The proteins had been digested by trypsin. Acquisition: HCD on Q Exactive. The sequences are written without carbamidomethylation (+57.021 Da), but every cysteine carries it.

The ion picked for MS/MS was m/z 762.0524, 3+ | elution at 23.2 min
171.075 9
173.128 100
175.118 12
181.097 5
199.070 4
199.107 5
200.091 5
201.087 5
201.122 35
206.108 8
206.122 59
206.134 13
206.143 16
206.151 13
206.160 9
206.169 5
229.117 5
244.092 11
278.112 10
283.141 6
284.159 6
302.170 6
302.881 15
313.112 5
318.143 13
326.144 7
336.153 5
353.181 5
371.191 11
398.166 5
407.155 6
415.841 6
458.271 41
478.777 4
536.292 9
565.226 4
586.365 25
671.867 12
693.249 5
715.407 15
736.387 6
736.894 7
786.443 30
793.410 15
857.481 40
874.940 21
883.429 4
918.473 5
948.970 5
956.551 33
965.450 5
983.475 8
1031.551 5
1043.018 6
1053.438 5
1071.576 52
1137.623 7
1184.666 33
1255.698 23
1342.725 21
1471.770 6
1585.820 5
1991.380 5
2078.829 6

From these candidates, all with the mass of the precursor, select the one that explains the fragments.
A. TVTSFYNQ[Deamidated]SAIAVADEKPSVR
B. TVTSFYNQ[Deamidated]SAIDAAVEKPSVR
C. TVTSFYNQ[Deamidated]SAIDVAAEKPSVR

TVTSFYNQ[Deamidated]SAIDVAAEKPSVR, candidate C. Counting the matched b and y ions gives 17 for A, 19 for B and 21 for C.

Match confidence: high
Peak identities: 173.128: a2, 175.118: y1, 201.087: int(AE), 201.122: b2, 229.117: int(ID), 244.092: int(NQ[Deamidated]), 278.112: int(YN), 284.159: b3-H2O, 302.170: b3, 318.143: int(TSF-H2O), 336.153: int(TSF), 371.191: b4-H2O, 398.166: int(SFY), 407.155: int(YNQ[Deamidated]), 458.271: y4, 478.777: y9 2+, 536.292: y10 2+, 586.365: y5, 671.867: y13 2+, 715.407: y6, 736.387: y14 2+, 736.894: y14 2+ isotope, 786.443: y7, 793.410: y15 2+, 857.481: y8, 874.940: y16 2+, 956.551: y9, 983.475: y18-NH3 2+, 1071.576: y10, 1184.666: y11, 1255.698: y12, 1342.725: y13, 1471.770: y14, 1585.820: y15